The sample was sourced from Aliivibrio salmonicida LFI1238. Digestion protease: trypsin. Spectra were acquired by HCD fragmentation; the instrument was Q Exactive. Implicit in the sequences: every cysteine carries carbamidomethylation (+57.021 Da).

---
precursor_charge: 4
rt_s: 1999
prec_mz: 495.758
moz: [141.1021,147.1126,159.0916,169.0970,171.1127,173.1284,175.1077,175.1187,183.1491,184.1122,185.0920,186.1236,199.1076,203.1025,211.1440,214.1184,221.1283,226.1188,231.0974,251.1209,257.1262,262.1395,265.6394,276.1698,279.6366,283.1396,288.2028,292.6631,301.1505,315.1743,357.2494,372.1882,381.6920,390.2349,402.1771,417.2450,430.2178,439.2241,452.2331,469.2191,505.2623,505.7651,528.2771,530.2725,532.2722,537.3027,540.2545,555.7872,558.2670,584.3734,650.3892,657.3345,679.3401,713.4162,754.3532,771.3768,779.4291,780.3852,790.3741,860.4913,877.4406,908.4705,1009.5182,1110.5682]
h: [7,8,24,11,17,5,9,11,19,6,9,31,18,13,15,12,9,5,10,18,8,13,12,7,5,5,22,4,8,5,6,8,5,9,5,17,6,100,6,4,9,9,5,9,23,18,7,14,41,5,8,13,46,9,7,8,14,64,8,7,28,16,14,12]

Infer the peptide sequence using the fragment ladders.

Precursor (4+) at m/z 495.758: neutral mass 1979.003 Da.

Stepping through the y ions from the C-terminus, beginning from water plus a proton (19.018):
y1 147.1126: +128.0948 = K
y2 262.1395: +115.0269 = D
y3 390.2349: +128.0954 = K
y4 537.3027: +147.0678 = F
y5 650.3892: +113.0865 = L/I
y6 779.4291: +129.0399 = E
y7 908.4705: +129.0414 = E
y8 1009.5182: +101.0477 = T
y9 1110.5682: +101.0500 = T
From the end of the y ladder to the whole peptide (MH+): 869.44 = a gap, left open

The b ladder begins at 1.007 (a proton) and is read from the N-terminus:
b2 186.1236: +185.1163 = a mass that would fit G + K
b3 301.1505: +115.0269 = D
b4 372.1882: +71.0377 = A
b5 558.2670: +186.0788 = W
b6 657.3345: +99.0675 = V
b7 771.3768: +114.0423 = N

Across the two ladders, b 771.3768 to the complement of y 1110.5682: 99.07 = V

The steps fix [185.1163]DAWVNVTTEELFKDK, where a mass stands for residues that they leave open. I and L are not distinguished.

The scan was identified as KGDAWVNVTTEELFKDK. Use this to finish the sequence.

185.1163 Da is KG, whose residues add up to 185.116.
The peptide's calculated mass is 1979.000 Da.

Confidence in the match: 99%
Peak annotations:
m/z 147.1126: y1
m/z 159.0916: immonium W
m/z 169.0970: b2-NH3
m/z 186.1236: b2
m/z 262.1395: y2
m/z 279.6366: b5++
m/z 283.1396: b3-H2O
m/z 301.1505: b3
m/z 372.1882: b4
m/z 390.2349: y3
m/z 505.2623: y8++
m/z 505.7651: y8++ isotope
m/z 530.2725: a5
m/z 537.3027: y4
m/z 540.2545: b5-H2O
m/z 555.7872: y9++
m/z 558.2670: b5
m/z 650.3892: y5
m/z 657.3345: b6
m/z 754.3532: b7-NH3
m/z 771.3768: b7
m/z 779.4291: y6
m/z 908.4705: y7
m/z 1009.5182: y8
m/z 1110.5682: y9